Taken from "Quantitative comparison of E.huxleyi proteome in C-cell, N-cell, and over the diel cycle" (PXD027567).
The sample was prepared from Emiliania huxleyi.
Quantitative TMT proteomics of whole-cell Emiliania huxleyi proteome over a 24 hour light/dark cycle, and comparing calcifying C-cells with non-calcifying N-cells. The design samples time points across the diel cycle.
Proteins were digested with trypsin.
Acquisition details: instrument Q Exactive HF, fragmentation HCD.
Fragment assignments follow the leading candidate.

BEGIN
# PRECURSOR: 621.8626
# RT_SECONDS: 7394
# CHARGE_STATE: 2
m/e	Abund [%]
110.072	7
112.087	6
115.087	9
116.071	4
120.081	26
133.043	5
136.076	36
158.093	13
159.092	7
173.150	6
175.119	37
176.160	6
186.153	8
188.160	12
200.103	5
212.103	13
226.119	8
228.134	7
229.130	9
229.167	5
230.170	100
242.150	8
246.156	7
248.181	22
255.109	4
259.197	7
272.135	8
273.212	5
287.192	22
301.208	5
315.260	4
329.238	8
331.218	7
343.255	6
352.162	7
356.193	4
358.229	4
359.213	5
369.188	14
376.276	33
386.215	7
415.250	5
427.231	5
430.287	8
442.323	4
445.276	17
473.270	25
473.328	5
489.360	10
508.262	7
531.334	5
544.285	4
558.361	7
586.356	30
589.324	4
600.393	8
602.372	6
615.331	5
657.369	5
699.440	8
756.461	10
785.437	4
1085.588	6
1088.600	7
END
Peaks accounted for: 175.119 [y1], 386.215 [y3], 544.285 [y5], 657.369 [y6], 287.192 [b1], 473.270 [b2], 586.356 [b3], 699.440 [b4], 756.461 [b5], 158.093 [y1-NH3], 272.135 [y2-NH3], 369.188 [y3-NH3], 259.197 [a1], 445.276 [a2], 558.361 [a3], 112.087 [immonium R-NH3], 159.092 [immonium W], 230.170 [cleaved tag]
Best candidate: (tmt)-GWLIGTPNR
Conf.: almost certain, 99%
Lower-ranked matches: none
Modified residues: a TMT 6/10/11-plex tag on the N-terminus
Calculated monoisotopic mass: 1241.7083 Da
Precursor error: +1.9 ppm
Share of listed intensity explained: 46%
Bond coverage: 7 of 8
Precursor neutral mass: 1241.711 Da